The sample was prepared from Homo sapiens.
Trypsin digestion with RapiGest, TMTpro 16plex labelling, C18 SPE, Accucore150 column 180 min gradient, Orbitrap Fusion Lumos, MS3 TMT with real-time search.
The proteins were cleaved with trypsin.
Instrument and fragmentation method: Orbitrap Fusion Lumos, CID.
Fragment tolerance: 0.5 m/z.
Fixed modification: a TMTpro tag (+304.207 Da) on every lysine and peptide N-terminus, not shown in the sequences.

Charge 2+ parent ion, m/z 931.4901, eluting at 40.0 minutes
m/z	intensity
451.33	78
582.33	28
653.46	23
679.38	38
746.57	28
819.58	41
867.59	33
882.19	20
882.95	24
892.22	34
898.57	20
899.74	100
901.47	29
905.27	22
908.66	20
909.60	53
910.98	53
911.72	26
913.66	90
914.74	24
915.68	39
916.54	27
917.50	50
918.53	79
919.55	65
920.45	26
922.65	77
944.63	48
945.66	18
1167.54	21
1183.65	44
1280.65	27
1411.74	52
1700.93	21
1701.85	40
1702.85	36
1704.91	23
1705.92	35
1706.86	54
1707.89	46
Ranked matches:
#1 QMDSNWTLMK (0.90)
Elemental formula: C69[13C]14H134N16[15N]4O23S2 | Theoretical neutral mass: 1860.9723 Da | Precursor error: -3.6 ppm | Share of listed intensity explained: 23% | Bond coverage: 4 of 9 | Protein: Xaa-Pro aminopeptidase 1 (XPNPEP1, Q9NQW7) | Residues: 85-94 | Species: Homo sapiens | Observed mass: 1860.966 Da | Order not fixed by the main ion series: Q1-D3, S4-T7
Peak labels:
- 451.33: y1
- 582.33: y2
- 679.38: b3
- 922.65: parent-18(2+)
- 1167.54: b7
- 1183.65: y7
- 1280.65: b8
- 1411.74: b9